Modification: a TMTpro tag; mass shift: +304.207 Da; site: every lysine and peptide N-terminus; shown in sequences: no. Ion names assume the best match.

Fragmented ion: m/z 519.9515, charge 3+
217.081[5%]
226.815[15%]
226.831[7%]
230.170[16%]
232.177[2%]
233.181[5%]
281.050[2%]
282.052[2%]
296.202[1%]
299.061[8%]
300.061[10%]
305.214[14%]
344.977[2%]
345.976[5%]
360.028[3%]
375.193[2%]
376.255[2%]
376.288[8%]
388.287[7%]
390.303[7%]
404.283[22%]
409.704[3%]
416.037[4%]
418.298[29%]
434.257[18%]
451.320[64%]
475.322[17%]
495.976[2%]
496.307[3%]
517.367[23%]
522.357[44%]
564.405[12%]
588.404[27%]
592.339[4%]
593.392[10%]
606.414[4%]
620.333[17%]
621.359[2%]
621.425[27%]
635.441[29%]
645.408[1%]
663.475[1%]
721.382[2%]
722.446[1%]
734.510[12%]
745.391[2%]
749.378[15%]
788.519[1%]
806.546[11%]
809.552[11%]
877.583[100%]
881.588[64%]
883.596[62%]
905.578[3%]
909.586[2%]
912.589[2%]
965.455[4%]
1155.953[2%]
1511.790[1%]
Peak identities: 451.320 [y1 +K]; 522.357 [y2 +A]; 593.392 [y3 +A]; 434.257 [b1 +E]; 620.333 [b2 +W]; 749.378 [b3 +E]; 965.455 [b5 +SE]; 592.339 [a2]; 721.382 [a3]; 305.214 [intact tag]
Possible peptides:
* EWESEAAK	almost certain, 99%
PTMs: only the fixed ones | Theoretical neutral mass: 1556.8332 Da | Mass error: -0.3 ppm | Share of listed intensity explained: 25% | Protein's organism: Bdellovibrio bacteriovorus | Measured neutral mass: 1556.833 Da

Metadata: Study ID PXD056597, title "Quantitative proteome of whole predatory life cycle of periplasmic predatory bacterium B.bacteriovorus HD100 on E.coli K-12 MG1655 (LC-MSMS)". Sample origin: Bdellovibrio bacteriovorus HD100. Recorded for this sample: strain: HD100 and K-12 MG1655; material: cell pellet; genotype: wild type; medium: Ca/HEPES buffer. The protease here was trypsin. Run on Orbitrap Fusion Lumos.